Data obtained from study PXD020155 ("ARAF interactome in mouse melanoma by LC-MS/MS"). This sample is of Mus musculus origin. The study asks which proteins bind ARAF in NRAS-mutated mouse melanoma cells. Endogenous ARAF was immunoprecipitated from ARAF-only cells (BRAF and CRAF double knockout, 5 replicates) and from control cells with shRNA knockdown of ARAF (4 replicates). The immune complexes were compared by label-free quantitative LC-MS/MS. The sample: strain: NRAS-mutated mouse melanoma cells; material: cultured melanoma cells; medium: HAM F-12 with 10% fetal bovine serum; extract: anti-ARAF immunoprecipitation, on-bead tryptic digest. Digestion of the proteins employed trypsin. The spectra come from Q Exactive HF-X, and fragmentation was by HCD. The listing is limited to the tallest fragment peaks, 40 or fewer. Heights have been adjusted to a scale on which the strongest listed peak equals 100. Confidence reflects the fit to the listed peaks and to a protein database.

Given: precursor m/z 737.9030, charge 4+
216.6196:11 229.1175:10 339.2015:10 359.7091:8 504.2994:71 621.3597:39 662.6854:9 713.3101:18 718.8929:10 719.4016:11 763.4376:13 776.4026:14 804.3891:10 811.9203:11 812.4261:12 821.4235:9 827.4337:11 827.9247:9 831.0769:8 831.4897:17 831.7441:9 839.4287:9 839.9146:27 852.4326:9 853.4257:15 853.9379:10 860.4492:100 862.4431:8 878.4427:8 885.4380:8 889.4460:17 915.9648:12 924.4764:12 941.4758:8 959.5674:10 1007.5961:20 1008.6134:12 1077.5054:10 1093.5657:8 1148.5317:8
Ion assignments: 1007.60 = y8, 504.30 = y8 2+, 718.89 = y12 2+, 776.40 = y13 2+ +D, 811.92 = y14 2+ +A, 860.45 = y15 2+ +P, 924.48 = y16 2+ +Q, 1093.57 = y19 2+ +PLQ, 763.44 = b8, 915.96 = y16-NH3 2+, 339.20 = PLQ internal, 621.36 = PPALLE internal, 812.43 = y14 2+ isotope
Top candidate: AAPPALLEPLQQPADVSQDPRHMVLVR [fairly confident]
Modified residues: none | Theoretical neutral mass: 2947.5702 Da | Error: +4.3 ppm | Explained intensity: 53% | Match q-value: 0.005 | Observed mass: 2947.583 Da | Order taken from the database: A1-E8, P9-Q11, V16-D19, P20-R27